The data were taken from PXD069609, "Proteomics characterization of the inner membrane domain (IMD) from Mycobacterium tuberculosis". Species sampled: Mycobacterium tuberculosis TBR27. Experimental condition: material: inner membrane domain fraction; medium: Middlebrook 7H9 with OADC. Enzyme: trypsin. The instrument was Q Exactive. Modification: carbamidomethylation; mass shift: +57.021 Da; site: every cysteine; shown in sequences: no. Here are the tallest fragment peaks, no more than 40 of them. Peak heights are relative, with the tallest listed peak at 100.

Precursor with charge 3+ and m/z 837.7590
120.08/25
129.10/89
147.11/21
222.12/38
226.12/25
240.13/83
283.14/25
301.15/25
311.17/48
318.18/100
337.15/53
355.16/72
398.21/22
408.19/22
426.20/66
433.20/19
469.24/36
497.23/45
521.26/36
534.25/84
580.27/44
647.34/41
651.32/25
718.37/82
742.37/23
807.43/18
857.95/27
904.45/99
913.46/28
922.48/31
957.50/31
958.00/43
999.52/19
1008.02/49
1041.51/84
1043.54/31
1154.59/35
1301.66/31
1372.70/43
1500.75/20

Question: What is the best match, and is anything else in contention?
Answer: [Gln->pyro-Glu]-QKDAATAQTLQAFLHWAITDGNK, probability 99%

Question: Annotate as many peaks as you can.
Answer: 318.18: y3, 904.45: y8, 129.10: y1-H2O, 534.25: y5, 1041.51: y9, 240.13: b2, 718.37: y7, 355.16: b3, 426.20: b4, 337.15: b3-H2O, 1008.02: y18 2+, 497.23: b5, 580.27: b6-H2O, 958.00: y17 2+ M+1, 1372.70: y12, 647.34: y6, 222.12: b2-H2O, 521.26: y9 2+, 469.24: a5, 1154.59: y10, 1043.54: y19 2+, 1301.66: y11, 957.50: y17 2+, 913.46: y16-NH3 2+, 857.95: y15 2+, 120.08: imm. F, 301.15: y3-NH3, 742.37: y13-NH3 2+, 398.21: a4, 408.19: b4-H2O, 147.11: y1, 1500.75: y13, 433.20: y4, 999.52: y18-NH3 2+, 807.43: y14 2+

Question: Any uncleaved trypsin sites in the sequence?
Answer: Yes, 1; the enzyme did not cut after K2.

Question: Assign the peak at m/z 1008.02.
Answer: The peak at m/z 1008.02 belongs to y18 2+, i.e. the last 18 residues (TAQTLQAFLHWAITDGNK), charge 2+.